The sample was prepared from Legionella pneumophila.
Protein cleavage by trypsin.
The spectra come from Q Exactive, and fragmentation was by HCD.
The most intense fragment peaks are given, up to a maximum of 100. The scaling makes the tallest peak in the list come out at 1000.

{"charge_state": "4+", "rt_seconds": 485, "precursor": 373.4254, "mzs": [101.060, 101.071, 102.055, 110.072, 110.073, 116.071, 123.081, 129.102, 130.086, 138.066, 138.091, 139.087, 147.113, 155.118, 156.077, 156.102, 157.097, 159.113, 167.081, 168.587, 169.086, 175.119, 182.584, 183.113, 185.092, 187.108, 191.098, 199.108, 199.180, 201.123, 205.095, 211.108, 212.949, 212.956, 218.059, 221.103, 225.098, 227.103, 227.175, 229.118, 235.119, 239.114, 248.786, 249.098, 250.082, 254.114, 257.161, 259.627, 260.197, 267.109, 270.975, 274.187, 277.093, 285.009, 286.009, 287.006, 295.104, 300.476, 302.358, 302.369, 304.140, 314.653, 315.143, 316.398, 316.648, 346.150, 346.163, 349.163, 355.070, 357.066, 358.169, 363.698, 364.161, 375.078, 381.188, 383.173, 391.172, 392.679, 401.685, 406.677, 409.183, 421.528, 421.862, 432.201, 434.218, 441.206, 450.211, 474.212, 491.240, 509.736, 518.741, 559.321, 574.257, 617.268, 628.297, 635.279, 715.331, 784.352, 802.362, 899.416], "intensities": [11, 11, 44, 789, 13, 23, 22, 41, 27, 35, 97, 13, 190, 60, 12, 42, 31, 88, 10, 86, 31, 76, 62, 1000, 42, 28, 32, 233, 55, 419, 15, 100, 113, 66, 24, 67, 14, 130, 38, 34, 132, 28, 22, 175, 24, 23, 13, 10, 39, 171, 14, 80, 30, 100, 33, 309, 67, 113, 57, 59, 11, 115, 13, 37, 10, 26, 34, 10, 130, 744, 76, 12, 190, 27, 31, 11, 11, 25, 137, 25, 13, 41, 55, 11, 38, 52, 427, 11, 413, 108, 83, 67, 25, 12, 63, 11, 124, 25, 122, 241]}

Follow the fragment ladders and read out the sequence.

Precursor: m/z 373.4254; charge: 4+; neutral mass: 1489.672 Da.

From a start of water plus a proton (19.018), the y ions read from the C-terminal end:
y1 175.119: +156.101 = R
y2 274.187: +99.068 = V
y3 434.218: +160.031 = C(+57.02)
y4 491.240: +57.022 = G
y5 628.297: +137.057 = H
y6 715.331: +87.034 = S
y7 802.362: +87.031 = S
y8 899.416: +97.054 = P
From the end of the y ladder to the whole peptide (MH+): 591.26 = unidentified residues

So far the sequence reads [gap 591.26]PSSHGC[+57.0215]VR, with masses in place of the unread parts.

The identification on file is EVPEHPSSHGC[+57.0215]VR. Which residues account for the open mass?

591.26: EVPEH, 591.265 by calculation
The peptide's calculated mass is 1489.673 Da.

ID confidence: high, 99%
Fragment assignments: H immonium = 110.07 | y(8) 2+ = 450.21 | a(2) = 201.12 | y(4) = 491.24 | y(8) = 899.42 | int PE-CO = 199.11 | int PEH = 364.16 | int EH-H2O = 249.10 | int EH = 267.11 | y(7) 2+ = 401.69 | int HP = 235.12 | int PE = 227.10 | y(6) = 715.33 | y(7) = 802.36 | y(5) 2+ = 314.65 | y(8) 3+ = 300.48 | y(9)-H2O 2+ = 509.74 | b(2)-H2O = 211.11 | y(9) 2+ = 518.74 | y(2) = 274.19 | y(6) 2+ = 358.17 | y(1) = 175.12 | y(5) = 628.30 | y(11) 3+ iso1 = 421.86 | y(8)-H2O 2+ = 441.21 | a(1) = 102.06 | int PS = 185.09 | y(11) 3+ = 421.53 | y(3) = 434.22 | y(11) 4+ = 316.40 | b(2) = 229.12 | y(9) 3+ = 346.16 | int PS-CO = 157.10 | y(6) 3+ = 239.11 | int PEH-H2O = 346.15 | y(7)-H2O = 784.35 | y(7)-H2O 2+ = 392.68 | b(5)-H2O = 574.26 | int GC[+57.0215] = 218.06 | int SH = 225.10 | int HPSS = 409.18 | y(2)-NH3 = 257.16 | int PEHPSS = 635.28 | b(8) 2+ = 432.20 | y(4)-NH3 = 474.21 | y(6)-H2O 2+ = 349.16 | int PS-H2O = 167.08 | y(11) 4+ iso1 = 316.65